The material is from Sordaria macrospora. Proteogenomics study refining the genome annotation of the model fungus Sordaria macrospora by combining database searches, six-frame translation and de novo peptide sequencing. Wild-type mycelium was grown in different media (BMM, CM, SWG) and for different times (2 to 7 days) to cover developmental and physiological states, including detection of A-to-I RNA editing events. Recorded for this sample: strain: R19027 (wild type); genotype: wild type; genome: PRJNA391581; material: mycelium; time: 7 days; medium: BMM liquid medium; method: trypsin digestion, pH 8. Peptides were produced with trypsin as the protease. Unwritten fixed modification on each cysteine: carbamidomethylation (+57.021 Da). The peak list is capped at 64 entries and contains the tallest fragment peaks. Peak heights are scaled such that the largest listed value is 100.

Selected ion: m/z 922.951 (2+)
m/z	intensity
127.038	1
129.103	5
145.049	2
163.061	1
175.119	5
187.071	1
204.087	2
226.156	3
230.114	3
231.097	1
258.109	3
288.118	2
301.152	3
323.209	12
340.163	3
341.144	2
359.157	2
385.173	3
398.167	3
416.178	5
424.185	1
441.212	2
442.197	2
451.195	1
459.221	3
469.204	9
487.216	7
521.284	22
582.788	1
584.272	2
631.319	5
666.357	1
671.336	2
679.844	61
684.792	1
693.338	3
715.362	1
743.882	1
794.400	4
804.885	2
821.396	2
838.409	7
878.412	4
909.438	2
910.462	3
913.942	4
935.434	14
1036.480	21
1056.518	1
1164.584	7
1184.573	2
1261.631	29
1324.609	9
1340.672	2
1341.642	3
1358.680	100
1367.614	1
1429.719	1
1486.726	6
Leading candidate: AGETGAPPKTGGQGDAFQR [firm]
Modifications: none
Molecular formula: C77H121N25O28
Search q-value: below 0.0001
Protein: ATPase inhibitor, mitochondrial (SMACR_00626, A0A8S8ZYI3)
Species: Sordaria macrospora
Specificity: one end was not made by the enzyme
Residues whose order the peaks leave open: A1-E3, G14-D15, A16-Q18
Peak identities: 175.119 [y1 +R], 521.284 [y4 +AFQ], 693.338 [y6 +GD], 821.396 [y7 +Q], 878.412 [y8 +G], 935.434 [y9 +G], 1036.480 [y10 +T], 1164.584 [y11 +K], 582.788 [y11(2+)], 1261.631 [y12 +P], 631.319 [y12(2+)], 1358.680 [y13 +P], 679.844 [y13(2+)], 1429.719 [y14 +A], 715.362 [y14(2+)], 1486.726 [y15 +G], 743.882 [y15(2+)], 794.400 [y16(2+) +T], 258.109 [b3 +AGE], 359.157 [b4 +T], 416.178 [b5 +G], 487.216 [b6 +A], 584.272 [b7 +P], 910.462 [b10 +PKT], 1324.609 [b15], 459.221 [y9-18(2+)], 1340.672 [y13-18], 1341.642 [y13-17], 671.336 [y13-17(2+)], 341.144 [b4-18], 398.167 [b5-18], 469.204 [b6-18], 230.114 [a3], 913.942 [precursor-18(2+)], 187.071 [internal GE], 226.156 [internal PK], 231.097 [internal ET], 288.118 [internal GET], 323.209 [internal PPK]